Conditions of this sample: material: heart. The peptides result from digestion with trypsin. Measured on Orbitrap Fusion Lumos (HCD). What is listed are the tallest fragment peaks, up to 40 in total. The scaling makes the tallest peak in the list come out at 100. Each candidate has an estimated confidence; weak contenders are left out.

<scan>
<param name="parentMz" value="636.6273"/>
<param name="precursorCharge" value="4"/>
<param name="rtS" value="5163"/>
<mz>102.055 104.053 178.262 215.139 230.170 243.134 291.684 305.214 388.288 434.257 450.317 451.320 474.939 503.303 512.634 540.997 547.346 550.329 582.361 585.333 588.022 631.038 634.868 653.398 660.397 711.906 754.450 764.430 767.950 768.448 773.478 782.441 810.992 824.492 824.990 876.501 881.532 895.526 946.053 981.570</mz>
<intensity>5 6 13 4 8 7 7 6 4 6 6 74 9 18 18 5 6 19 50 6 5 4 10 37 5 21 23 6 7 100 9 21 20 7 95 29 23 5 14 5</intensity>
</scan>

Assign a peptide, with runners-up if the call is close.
{"[TMTpro]-ELLTDHRVPGLLLEAMK[TMTpro]": "99%"}

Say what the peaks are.
768.448 -> b11^2+, 824.990 -> b12^2+, 451.320 -> y1, 582.361 -> y2, 653.398 -> y3, 876.501 -> b5, 881.532 -> b13^2+, 711.906 -> b10^2+, 782.441 -> y4, 550.329 -> b12^3+, 512.634 -> b11^3+, 946.053 -> b14^2+, 634.868 -> b8^2+, 474.939 -> b10^3+, 243.134 -> int(LE), 291.684 -> y2^2+, 585.333 -> b7^2+, 434.257 -> b1, 305.214 -> intact tag, 104.053 -> imm M, 547.346 -> b2, 764.430 -> y4-18, 102.055 -> imm E, 588.022 -> b13^3+, 981.570 -> b15^2+, 895.526 -> y5, 215.139 -> int(LT), 631.038 -> b14^3+

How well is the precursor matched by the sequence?
The calculated m/z equals 636.6273; accordingly, the error equals 0.0 ppm.

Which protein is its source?
Rab-interacting lysosomal protein (Rilp, Q5ND29), residues 254 to 270.